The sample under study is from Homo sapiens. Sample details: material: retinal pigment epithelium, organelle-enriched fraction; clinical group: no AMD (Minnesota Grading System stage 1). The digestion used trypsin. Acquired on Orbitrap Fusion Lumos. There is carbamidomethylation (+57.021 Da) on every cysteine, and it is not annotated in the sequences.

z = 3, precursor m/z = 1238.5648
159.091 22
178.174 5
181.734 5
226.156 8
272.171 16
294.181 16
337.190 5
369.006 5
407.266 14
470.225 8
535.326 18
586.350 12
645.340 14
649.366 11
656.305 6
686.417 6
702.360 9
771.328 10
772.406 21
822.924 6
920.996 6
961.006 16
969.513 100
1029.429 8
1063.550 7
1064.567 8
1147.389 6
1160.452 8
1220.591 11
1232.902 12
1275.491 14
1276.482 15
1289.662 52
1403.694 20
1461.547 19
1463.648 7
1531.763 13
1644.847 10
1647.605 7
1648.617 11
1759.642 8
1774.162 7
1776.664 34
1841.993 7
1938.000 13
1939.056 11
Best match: KPEDWDEEMDGEWEPPVIQNPEYKGEWKPR
P(correct): 0.99
Modifications: none
Molecular formula: C167H237N41O54S
Calculated monoisotopic mass: 3712.6780 Da
Mass error: -1.5 ppm
Cleavages seen: 19 of 29
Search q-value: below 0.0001
From protein: Calreticulin (CALR, P27797)
Taxon: Homo sapiens
Order not shown by the fragments: K1-P2, E3-D4, G11-E12, P16-V17, P21-E22, Y23-K24, G25-E26, W27-K28, P29-R30
Marked peaks: 159.091 (Imm-W) | 226.156 (b2+) | 272.171 (y2+) | 294.181 (int PPV) | 337.190 (b3-H2O+) | 407.266 (int PPVI) | 470.225 (b4+) | 535.326 (int PPVIQ) | 586.350 (y4+) | 645.340 (y10++) | 649.366 (int PPVIQN) | 656.305 (b5+) | 702.360 (y11++) | 771.328 (b6+) | 772.406 (y6+) | 822.924 (y13++) | 920.996 (y15++) | 961.006 (y16-NH3++) | 969.513 (y16++) | 1029.429 (b8+) | 1063.550 (y8+) | 1160.452 (b9+) | 1232.902 (precursor-NH3+++) | 1275.491 (b10+) | 1289.662 (y10+) | 1403.694 (y11+) | 1461.547 (b12+) | 1463.648 (y24-NH3++) | 1531.763 (y12+) | 1644.847 (y13+) | 1647.605 (b13+) | 1648.617 (b13+ 13C) | 1759.642 (b14-NH3+) | 1776.664 (b14+) | 1938.000 (y16+)